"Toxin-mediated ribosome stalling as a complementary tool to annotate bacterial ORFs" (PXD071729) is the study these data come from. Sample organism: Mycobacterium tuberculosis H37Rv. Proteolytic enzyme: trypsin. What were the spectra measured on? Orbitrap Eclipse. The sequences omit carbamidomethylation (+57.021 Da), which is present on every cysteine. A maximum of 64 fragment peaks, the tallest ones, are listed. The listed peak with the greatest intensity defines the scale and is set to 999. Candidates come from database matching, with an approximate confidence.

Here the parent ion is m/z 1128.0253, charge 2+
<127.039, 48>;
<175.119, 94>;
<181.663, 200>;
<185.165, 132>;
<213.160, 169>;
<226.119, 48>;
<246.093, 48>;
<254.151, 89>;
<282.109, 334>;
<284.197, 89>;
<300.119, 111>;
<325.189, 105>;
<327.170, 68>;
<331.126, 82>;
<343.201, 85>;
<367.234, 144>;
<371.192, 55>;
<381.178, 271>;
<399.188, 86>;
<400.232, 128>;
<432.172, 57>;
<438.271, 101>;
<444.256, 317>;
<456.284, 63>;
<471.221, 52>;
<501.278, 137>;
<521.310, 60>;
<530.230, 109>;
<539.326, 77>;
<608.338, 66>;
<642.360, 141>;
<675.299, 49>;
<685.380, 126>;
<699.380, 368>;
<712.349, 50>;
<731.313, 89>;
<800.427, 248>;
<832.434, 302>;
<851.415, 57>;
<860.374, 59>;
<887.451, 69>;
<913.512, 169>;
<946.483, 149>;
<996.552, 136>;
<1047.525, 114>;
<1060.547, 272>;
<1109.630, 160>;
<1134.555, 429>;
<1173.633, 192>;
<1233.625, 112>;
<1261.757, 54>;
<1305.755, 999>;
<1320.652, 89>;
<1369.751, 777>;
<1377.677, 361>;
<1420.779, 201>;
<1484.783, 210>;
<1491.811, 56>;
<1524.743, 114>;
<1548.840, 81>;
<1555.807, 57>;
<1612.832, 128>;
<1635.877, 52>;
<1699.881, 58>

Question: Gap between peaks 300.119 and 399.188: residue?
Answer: The peaks are 99.069 apart, matching valine (V) with residue mass 99.068.

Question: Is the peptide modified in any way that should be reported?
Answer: Nope.

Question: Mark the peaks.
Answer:
y(1): 175.119
GPA internal: 226.119
b(3)-H2O: 282.109
b(3): 300.119
a(4): 371.192
b(4)-H2O: 381.178
b(4): 399.188
y(4): 400.232
y(5): 501.278
b(5): 530.230
b(7): 731.313
y(8): 832.434
y(9): 946.483
y(10): 1047.525
y(11): 1134.555
y(12): 1233.625
y(13): 1320.652
y(14): 1377.677
y(15): 1524.743

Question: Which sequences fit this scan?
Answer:
* DPSVMNSFGSVSTNPYATGPAR (prob. 99%)
Further peaks fit a co-eluting peptide: IVATATSGADPVIM[Oxidation]LTGPTPATR [z=2] - b(2) 213.160, b(3) 284.197, y(4) 444.256, b(5) 456.284, y(6) 642.360, y(7) 699.380, y(8) 800.427, b(10) 887.451, y(9) 913.512, y(10) 1060.547, y(11) 1173.633, y(13) 1369.751, y(14) 1484.783, y(15) 1555.807, y(16) 1612.832, y(17) 1699.881